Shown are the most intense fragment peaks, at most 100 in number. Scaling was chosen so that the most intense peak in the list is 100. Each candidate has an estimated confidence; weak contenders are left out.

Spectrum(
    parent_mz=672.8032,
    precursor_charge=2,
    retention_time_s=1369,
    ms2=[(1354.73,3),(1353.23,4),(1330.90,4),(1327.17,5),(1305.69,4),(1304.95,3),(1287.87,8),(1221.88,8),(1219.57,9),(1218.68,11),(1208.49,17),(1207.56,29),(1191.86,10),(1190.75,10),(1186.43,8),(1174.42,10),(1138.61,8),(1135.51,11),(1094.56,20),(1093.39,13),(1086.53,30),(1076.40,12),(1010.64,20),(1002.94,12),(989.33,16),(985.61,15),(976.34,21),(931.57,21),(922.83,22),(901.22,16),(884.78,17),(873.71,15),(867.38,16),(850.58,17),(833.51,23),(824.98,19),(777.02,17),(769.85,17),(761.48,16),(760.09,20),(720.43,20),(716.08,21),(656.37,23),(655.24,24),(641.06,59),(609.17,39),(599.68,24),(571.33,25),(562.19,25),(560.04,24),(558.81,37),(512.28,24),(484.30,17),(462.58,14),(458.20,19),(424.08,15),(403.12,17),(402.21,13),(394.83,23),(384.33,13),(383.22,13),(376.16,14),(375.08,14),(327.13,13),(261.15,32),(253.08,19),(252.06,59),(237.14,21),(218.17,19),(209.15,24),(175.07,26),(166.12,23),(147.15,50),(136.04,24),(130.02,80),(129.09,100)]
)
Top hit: HNMEIGTWDNK
Confidence: 99%
Other contenders: none in contention
Mods: none
Calculated mass: 1343.5928 Da
Mass error: -0.7 ppm
Intensity explained: 29%
Cleavages seen: 9 of 10
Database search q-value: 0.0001
Peak identities: y1-H2O (129.09), b2 (252.06), y1 (147.15), y2 (261.15), y10 (1207.56), y4 (562.19), b4 (512.28), y7 (833.51), y6 (720.43), a4 (484.30), y10 13C (1208.49), y3 (376.16), b3 (383.22), y9 (1093.39), y9-NH3 (1076.40)

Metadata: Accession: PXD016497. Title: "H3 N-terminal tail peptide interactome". The sample is from Xenopus laevis. The sample: material: egg extract; extract: biotinylated H3.3 N-terminal tail peptide pull-down, streptavidin beads. The digesting enzyme was trypsin. Instrument used: Orbitrap Fusion. Fragmentation used: HCD. Fragment masses are of low resolution, good to about 0.5 m/z.